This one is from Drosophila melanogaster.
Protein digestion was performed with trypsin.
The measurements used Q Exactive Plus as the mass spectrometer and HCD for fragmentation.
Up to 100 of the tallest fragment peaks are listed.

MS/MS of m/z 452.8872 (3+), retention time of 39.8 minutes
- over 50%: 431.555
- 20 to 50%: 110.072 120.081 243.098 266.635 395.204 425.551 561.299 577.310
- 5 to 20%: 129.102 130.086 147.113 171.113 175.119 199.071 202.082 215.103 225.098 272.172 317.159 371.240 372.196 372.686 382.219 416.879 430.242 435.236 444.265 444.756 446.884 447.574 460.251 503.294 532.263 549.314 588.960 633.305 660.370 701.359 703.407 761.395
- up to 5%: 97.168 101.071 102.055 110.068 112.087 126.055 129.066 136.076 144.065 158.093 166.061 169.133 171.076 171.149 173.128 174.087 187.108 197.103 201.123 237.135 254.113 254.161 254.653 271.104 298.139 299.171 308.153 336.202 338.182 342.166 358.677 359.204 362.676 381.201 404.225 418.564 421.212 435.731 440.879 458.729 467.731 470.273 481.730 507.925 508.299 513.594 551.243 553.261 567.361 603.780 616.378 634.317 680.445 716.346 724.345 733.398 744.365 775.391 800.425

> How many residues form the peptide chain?
Its length is 11 residues.

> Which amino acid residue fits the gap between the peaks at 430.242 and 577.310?
It works out to 147.068, which fits phenylalanine (F) (residue mass 147.068).

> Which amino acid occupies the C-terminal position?
R, that is, arginine.

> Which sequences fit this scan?
1) RVSSFM[+15.9949]THGYR: near certain

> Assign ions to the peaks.
431.56 (precursor-64(3+)); 110.07 (Imm-H); 395.20 (y3); 120.08 (b2-17(2+)); 266.64 (y4(2+)); 577.31 (b5); 532.26 (y4); 446.88 (precursor-18(3+)); 175.12 (y1); 430.24 (b4); 633.31 (y5); 549.31 (a5); 761.40 (b7-64); 317.16 (y5(2+)); 338.18 (y2); 112.09 (Imm-R-17); 362.68 (b6(2+)); 724.35 (b6); 716.35 (y6-64); 136.08 (Imm-Y); 481.73 (b8(2+)); 308.15 (y5-18(2+)); 551.24 (y9(2+)); 158.09 (y1-17)

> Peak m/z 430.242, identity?
That's b4 at m/z 430.242, in other words the first 4 residues (RVSS), charge 1+.

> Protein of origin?
Multifunctional protein r (r, P05990), residues 1419 to 1429 (not unique: other genes encoding it, 1).

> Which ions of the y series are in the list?
y1, y2, y3, y4, y5 and y9.

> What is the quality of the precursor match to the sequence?
The m/z calculates to 452.8874, so the error is -0.5 ppm.